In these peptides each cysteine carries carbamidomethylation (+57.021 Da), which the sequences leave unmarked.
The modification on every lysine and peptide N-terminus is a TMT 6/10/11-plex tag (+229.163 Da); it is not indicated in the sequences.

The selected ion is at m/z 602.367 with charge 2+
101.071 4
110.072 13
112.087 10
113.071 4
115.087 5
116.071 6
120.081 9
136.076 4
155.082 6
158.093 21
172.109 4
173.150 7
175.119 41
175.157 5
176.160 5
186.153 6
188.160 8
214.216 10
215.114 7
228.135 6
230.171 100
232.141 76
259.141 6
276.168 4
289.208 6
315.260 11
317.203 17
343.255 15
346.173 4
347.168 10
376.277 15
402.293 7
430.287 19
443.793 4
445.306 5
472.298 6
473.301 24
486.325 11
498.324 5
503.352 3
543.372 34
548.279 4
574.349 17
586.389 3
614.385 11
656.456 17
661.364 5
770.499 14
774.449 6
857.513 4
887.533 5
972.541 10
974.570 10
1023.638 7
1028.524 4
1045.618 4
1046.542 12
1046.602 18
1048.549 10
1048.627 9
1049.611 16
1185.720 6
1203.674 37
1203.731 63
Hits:
* SLLINASTR, probability 99%
Mods: only the fixed ones; Elemental formula: C49[13C]4H95N14[15N]O16; Calculated monoisotopic mass: 1202.7186 Da; Backbone bonds with an ion: 7 of 8; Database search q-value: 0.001; From protein: Protein FAM222B (FAM222B, Q8WU58); Residues: 301-309; Species: Homo sapiens; Neutral mass: 1202.719 Da; Stretches of unproven order: A6-S7
Explained peaks: imm(R-NH3) = 112.087 | y1-NH3+ = 158.093 | y1+ = 175.119 | intact tag = 230.171 | y2-NH3+ = 259.141 | y2+ = 276.168 | a1+ = 289.208 | b1+ = 317.203 | y3-NH3+ = 346.173 | a2+ = 402.293 | b2+ = 430.287 | b3+ = 543.372 | y5+ = 548.279 | b4+ = 656.456 | y6+ = 661.364 | b5+ = 770.499 | y7+ = 774.449 | y8+ = 887.533 | parent+ = 1203.731

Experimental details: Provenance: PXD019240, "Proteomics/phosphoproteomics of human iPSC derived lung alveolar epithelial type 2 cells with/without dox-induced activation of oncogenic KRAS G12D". The sample under study is from Homo sapiens. Recorded for this sample: strain: iPSC line with NKX2-1 GFP and SFTPC tdTomato reporters; material: iPSC-derived alveolar epithelial type 2 cells; genotype: doxycycline-inducible KRAS G12D in AAVS1; extract: whole proteome; tmt mix: doxycycline vs vehicle. Digestion enzyme: trypsin. The peptides were measured on Q Exactive HF-X. The peak lists were processed by MaxQuant, which moves fragments of known charge to their 1+ m/z.